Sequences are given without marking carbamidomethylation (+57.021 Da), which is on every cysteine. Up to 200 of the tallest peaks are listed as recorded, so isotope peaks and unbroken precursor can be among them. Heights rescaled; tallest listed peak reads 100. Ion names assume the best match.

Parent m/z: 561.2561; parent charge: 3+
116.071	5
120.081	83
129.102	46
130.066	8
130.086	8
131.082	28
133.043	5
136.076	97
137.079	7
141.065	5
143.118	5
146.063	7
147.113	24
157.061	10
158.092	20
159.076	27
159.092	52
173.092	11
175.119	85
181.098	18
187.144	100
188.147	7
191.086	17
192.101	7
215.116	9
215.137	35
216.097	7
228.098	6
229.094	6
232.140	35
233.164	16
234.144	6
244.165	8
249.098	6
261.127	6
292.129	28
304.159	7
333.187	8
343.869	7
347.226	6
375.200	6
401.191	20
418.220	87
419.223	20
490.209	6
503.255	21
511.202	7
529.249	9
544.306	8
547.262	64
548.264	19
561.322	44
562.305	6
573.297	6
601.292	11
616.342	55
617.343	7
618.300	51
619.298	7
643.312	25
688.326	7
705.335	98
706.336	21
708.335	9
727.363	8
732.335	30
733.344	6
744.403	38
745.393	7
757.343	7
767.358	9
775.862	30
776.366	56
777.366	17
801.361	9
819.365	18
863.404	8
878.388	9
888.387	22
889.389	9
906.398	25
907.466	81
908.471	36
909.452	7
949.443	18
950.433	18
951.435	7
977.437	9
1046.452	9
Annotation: y1 +R at 175.119; y2 +G at 232.140; y3 +W at 418.220; y4 +E at 547.262; y5 +A at 618.300; y6 +S at 705.335; y7 +A at 776.366; y8 +S at 863.404; y9 +S at 950.433; y14 2+ at 775.862; b4 at 490.209; b6 +LE at 732.335; b7 +S at 819.365; b8 +S at 906.398; b9 +A at 977.437; y1-NH3 at 158.092; y2-NH3 at 215.116; y3-NH3 at 401.191; y4-H2O at 529.249; b7-H2O at 801.361; b8-H2O at 888.387; b10-H2O at 1046.452; a2 at 191.086; a9 at 949.443; int. SA-CO at 131.082; int. SA-H2O at 141.065; int. SA at 159.076; W immonium at 159.092; y3 iso1 at 419.223; y4 iso1 at 548.264; y5 iso1 at 619.298; y6 iso1 at 706.336; b6 iso1 at 733.344; y7 iso1 at 777.366; b8-H2O iso1 at 889.389; y9 iso1 at 951.435
Hits: {"MSDRLESSASAEWGR": "confident"}
Mods: none; Chemical formula: C68H108N22O26S; Calculated mass: 1680.7526 Da; Bond coverage: 11 of 14; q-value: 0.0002; Observed mass: 1680.746 Da

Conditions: Origin (species): Dreissena polymorpha. The study looks for immune proteins of the zebra mussel Dreissena polymorpha by exposing pooled hemolymph ex vivo for 4 h to the protozoan Cryptosporidium parvum or to RNA poly I:C (a virus mimic), against unexposed controls. Hemocytes and plasma were analysed separately by label-free shotgun proteomics, with five replicates per condition and compartment. Enzymatic digestion was performed using trypsin. Recorded on Q Exactive HF.